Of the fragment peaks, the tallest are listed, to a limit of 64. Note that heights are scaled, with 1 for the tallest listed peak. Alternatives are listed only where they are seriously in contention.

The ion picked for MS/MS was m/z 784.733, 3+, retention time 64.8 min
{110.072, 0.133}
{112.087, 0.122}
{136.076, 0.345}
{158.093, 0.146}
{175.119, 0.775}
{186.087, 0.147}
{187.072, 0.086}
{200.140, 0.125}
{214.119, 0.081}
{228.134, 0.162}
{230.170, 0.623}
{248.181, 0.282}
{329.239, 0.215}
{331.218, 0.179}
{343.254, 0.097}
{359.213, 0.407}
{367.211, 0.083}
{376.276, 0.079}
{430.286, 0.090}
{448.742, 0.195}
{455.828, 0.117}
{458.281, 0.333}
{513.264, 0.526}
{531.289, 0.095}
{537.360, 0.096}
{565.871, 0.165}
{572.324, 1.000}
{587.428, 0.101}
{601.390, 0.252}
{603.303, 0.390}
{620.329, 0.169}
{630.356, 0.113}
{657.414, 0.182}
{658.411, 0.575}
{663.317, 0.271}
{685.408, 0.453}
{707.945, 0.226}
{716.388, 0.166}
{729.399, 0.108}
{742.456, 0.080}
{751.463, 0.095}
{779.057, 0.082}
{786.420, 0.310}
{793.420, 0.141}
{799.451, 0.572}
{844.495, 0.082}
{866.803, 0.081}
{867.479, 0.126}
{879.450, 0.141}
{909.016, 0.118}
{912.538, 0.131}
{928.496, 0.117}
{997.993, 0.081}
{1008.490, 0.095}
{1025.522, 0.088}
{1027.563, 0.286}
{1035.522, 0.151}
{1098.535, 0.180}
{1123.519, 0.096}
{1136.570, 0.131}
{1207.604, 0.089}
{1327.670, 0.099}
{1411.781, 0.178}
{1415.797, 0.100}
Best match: [+229.1629]-EVNINLDNADEYIGMTRR (secure)
Molecular formula: C96[13C]4H163N28[15N]O34S
Calculated mass: 2351.1742 Da
Intensity explained: 65%
Backbone bonds with an ion: 13 of 17
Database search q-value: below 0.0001
Protein: Geranylgeranyl reductase (Synpcc7942_0385, Q31RA2)
Residues: 118-135
Neutral mass: 2351.177 Da
Residues whose order the peaks leave open: N8-D10, G14-T16
Fragment matches:
{110.072, 0.133} = unassigned
{112.087, 0.122} = R-NH3 immonium
{136.076, 0.345} = Y immonium
{158.093, 0.146} = y1-NH3
{175.119, 0.775} = y1
{186.087, 0.147} = internal NA
{187.072, 0.086} = internal AD
{200.140, 0.125} = internal NI-CO
{214.119, 0.081} = internal VN
{228.134, 0.162} = internal NI
{230.170, 0.623} = whole tag
{248.181, 0.282} = unassigned
{329.239, 0.215} = unassigned
{331.218, 0.179} = y2
{343.254, 0.097} = unassigned
{359.213, 0.407} = b1
{367.211, 0.083} = y6^2
{376.276, 0.079} = unassigned
{430.286, 0.090} = a2
{448.742, 0.195} = y7^2
{455.828, 0.117} = unassigned
{458.281, 0.333} = b2
{513.264, 0.526} = y8^2
{531.289, 0.095} = unassigned
{537.360, 0.096} = unassigned
{565.871, 0.165} = unassigned
{572.324, 1.000} = b3
{587.428, 0.101} = unassigned
{601.390, 0.252} = unassigned
{603.303, 0.390} = y5-NH3
{620.329, 0.169} = y5
{630.356, 0.113} = unassigned
{657.414, 0.182} = a4
{658.411, 0.575} = unassigned
{663.317, 0.271} = y11^2
{685.408, 0.453} = b4
{707.945, 0.226} = unassigned
{716.388, 0.166} = y6-NH3
{729.399, 0.108} = unassigned
{742.456, 0.080} = unassigned
{751.463, 0.095} = unassigned
{779.057, 0.082} = p-NH3^3
{786.420, 0.310} = unassigned
{793.420, 0.141} = unassigned
{799.451, 0.572} = b5
{844.495, 0.082} = unassigned
{866.803, 0.081} = unassigned
{867.479, 0.126} = unassigned
{879.450, 0.141} = y7-NH3
{909.016, 0.118} = unassigned
{912.538, 0.131} = b6
{928.496, 0.117} = unassigned
{997.993, 0.081} = unassigned
{1008.490, 0.095} = y8-NH3
{1025.522, 0.088} = y8
{1027.563, 0.286} = b7
{1035.522, 0.151} = unassigned
{1098.535, 0.180} = unassigned
{1123.519, 0.096} = y9-NH3
{1136.570, 0.131} = unassigned
{1207.604, 0.089} = unassigned
{1327.670, 0.099} = b10
{1411.781, 0.178} = unassigned
{1415.797, 0.100} = unassigned
Likely interfering peptide: [+229.1629]-K[+229.1629]PLIYGANVSEGELATGNAYVEQVR (4+), giving y4 531.289, y5 630.356, y6 793.420, y9 1035.522, y10 1136.570, y11 1207.604

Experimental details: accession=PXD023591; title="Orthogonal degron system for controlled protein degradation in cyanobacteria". Sampled organism(s): Synechococcus elongatus PCC 7942 = FACHB-805. Acetone precipitation, TFE-assisted reduction/alkylation, trypsin/LysC digestion, C18 StageTip cleanup, TMT labelling and pooling; nanoLC C18 125-min gradient on Q Exactive HF-X, top-15 HCD DDA. Experimental condition: strain: PCC 7942; method: TMT labelling, nanoLC-MS/MS Q Exactive HF-X, HCD DDA; mixed conditions: uninduced, 2 h induced, 4 h induced degron system (3 replicates each). The protease used was trypsin.